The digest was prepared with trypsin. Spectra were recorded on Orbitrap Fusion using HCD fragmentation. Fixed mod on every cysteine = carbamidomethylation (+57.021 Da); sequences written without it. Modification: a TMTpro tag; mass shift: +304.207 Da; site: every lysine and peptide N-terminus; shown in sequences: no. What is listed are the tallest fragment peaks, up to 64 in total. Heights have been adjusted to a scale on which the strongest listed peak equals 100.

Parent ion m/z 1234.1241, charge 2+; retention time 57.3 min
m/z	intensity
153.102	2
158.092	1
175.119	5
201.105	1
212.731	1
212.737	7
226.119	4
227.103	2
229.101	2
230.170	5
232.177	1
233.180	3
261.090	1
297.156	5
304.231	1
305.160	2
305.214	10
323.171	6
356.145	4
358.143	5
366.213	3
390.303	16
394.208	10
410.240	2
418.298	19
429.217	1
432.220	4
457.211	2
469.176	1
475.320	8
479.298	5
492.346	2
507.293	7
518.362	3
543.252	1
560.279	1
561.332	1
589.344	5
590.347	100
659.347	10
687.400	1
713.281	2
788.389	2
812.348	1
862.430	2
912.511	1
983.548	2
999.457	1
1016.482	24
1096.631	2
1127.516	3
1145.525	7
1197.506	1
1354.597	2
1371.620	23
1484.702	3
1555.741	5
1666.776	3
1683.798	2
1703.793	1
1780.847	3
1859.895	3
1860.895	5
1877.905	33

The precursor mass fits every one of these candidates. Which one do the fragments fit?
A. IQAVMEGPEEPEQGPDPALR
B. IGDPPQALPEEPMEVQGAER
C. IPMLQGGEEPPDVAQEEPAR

The answer is IGDPPQALPEEPMEVQGAER, option B. b and y ion matches: 2 for A, 20 for B and 2 for C.

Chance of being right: 0.99
Assignments: y1 175.12; y4 432.22; y5 560.28; y6 659.35; y7 788.39; y9 1016.48; y10 1145.53; y12 1371.62; y13 1484.70; y14 1555.74; y15 1683.80; y16 1780.85; y17 1877.91; b1 418.30; b2 475.32; b3 590.35; b4 687.40; b6 912.51; b7 983.55; b8 1096.63; y1-17 158.09; y5-17 543.25; y9-17 999.46; y10-18 1127.52; y12-17 1354.60; y15-17 1666.78; y17-18 1859.90; a1 390.30; internal-PM-28 201.11; internal-PQ 226.12; internal-PE 227.10; internal-PM 229.10; internal-ME 261.09; internal-PQA 297.16; internal-PPQ 323.17; internal-PEE 356.15; internal-EPM 358.14; internal-PPQA 394.21; internal-PQAL 410.24; internal-PMEV 457.21; internal-PPQAL 507.29; internal-PEEPME 713.28; whole tag 305.21; y17-18 iso1 1860.90